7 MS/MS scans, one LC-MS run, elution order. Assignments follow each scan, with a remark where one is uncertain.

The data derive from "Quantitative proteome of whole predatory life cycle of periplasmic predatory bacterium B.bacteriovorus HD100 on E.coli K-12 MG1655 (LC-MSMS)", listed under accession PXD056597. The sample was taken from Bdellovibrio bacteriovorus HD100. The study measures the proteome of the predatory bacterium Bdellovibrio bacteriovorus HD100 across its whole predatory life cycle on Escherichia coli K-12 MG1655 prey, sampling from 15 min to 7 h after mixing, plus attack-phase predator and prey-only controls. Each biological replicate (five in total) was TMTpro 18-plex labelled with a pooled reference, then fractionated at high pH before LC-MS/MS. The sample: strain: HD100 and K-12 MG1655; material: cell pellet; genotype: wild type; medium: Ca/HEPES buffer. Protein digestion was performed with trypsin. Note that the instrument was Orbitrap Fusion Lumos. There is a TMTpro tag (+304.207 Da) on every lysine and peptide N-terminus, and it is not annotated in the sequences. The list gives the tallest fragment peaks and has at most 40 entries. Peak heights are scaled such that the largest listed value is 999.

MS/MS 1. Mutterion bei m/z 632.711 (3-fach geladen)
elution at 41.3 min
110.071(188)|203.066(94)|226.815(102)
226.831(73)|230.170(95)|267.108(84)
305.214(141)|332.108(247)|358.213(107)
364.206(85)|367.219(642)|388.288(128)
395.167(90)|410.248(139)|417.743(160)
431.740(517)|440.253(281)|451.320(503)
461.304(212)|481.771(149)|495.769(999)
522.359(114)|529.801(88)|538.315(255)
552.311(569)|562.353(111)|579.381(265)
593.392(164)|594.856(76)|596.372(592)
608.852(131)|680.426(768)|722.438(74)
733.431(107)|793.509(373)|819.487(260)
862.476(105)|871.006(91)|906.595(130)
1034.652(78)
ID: unknown

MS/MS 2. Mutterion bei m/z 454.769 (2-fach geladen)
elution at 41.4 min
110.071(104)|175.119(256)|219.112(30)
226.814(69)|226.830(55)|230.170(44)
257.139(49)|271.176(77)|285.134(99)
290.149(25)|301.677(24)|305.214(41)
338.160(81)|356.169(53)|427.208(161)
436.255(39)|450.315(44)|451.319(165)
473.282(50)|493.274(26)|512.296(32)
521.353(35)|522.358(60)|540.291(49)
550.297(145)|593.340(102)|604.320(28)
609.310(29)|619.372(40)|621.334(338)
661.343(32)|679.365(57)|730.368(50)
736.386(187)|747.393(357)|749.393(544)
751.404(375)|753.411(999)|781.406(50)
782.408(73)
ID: unidentified

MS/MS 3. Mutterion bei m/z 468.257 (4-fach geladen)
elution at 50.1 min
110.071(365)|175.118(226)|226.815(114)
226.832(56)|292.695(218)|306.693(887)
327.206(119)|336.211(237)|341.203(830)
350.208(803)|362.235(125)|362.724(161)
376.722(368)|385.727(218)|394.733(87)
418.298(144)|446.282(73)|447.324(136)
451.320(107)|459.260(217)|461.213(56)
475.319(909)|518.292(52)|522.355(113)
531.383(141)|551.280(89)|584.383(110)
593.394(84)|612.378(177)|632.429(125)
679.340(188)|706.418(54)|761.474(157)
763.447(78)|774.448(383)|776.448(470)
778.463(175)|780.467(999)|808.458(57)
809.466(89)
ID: unknown

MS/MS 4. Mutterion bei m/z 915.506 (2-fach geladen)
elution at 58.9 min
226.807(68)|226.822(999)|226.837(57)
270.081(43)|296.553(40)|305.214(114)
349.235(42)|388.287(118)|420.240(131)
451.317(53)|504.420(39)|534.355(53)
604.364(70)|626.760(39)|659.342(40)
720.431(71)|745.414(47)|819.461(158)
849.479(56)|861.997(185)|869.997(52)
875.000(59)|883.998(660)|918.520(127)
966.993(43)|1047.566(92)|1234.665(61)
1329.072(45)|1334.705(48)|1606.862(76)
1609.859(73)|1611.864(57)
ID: no confident match

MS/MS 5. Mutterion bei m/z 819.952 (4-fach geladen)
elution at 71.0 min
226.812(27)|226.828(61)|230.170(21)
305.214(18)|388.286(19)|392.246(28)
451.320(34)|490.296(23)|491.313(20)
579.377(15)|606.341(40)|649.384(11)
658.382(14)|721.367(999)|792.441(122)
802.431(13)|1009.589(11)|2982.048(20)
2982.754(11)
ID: NAPATNGGADSPYTQVVVGDIPLKQR (prob. 0.60); or SDVGSGGFKPLGNRM[Oxidation]MGRPEQK (prob. 0.10)
Different peptides fit this precursor.
Marked peaks, taking the likeliest candidate:
226.812(27) [n/a]|226.828(61) [n/a]|230.170(21) [n/a]
305.214(18) [cleaved tag]|388.286(19) [n/a]|392.246(28) [n/a]
451.320(34) [n/a]|490.296(23) [b2]|491.313(20) [n/a]
579.377(15) [n/a]|606.341(40) [n/a]|649.384(11) [n/a]
658.382(14) [b4]|721.367(999) [n/a]|792.441(122) [n/a]
802.431(13) [n/a]|1009.589(11) [n/a]|2982.048(20) [n/a]
2982.754(11) [n/a]

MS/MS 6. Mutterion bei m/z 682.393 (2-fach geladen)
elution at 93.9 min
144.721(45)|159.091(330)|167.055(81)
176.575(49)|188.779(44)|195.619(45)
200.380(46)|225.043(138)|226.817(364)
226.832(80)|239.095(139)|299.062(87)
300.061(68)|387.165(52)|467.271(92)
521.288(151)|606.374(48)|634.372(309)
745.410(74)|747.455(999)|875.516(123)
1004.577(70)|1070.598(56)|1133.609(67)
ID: SELLWAEVL (prob. 0.70)
Marked peaks:
144.721(45) [n/a]|159.091(330) [W immonium]|167.055(81) [n/a]
176.575(49) [n/a]|188.779(44) [n/a]|195.619(45) [n/a]
200.380(46) [n/a]|225.043(138) [n/a]|226.817(364) [n/a]
226.832(80) [n/a]|239.095(139) [n/a]|299.062(87) [n/a]
300.061(68) [n/a]|387.165(52) [int. WAE]|467.271(92) [n/a]
521.288(151) [b2]|606.374(48) [a3]|634.372(309) [b3]
745.410(74) [n/a]|747.455(999) [b4]|875.516(123) [n/a]
1004.577(70) [b6]|1070.598(56) [n/a]|1133.609(67) [b7]

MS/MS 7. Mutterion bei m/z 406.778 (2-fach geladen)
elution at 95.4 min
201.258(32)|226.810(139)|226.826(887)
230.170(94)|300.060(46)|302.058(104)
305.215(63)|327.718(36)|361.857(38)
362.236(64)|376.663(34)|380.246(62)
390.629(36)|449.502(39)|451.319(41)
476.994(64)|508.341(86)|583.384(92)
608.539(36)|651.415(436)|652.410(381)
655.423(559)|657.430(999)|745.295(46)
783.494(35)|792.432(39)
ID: unidentified